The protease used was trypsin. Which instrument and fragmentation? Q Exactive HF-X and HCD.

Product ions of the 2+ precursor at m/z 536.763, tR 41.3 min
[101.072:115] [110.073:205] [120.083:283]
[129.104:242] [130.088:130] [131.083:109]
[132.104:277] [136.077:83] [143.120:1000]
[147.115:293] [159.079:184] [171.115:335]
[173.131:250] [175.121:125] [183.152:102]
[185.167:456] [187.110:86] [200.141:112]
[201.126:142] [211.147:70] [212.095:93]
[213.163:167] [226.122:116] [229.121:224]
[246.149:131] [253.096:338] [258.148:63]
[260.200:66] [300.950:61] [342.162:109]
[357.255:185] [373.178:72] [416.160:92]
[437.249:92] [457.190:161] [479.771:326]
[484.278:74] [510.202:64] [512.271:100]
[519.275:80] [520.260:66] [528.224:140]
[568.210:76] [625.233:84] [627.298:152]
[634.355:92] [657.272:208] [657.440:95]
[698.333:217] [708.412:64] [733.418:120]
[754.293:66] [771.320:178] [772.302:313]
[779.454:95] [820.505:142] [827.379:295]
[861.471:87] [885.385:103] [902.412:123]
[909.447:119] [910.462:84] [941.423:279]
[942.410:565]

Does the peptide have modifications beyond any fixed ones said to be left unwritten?
None to report.

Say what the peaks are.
[(132.10, "y1"), (246.15, "y2"), (902.41, "y8"), (171.12, "b2"), (512.27, "b5"), (627.30, "b6"), (698.33, "b7"), (827.38, "b8"), (941.42, "b9"), (229.12, "y2-NH3"), (885.39, "y8-NH3"), (143.12, "a2"), (342.16, "int(FGH)"), (457.19, "int(FGHD)"), (110.07, "imm(H)"), (120.08, "imm(F)")]

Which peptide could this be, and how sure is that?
{"AVFGHDAENI": 0.99}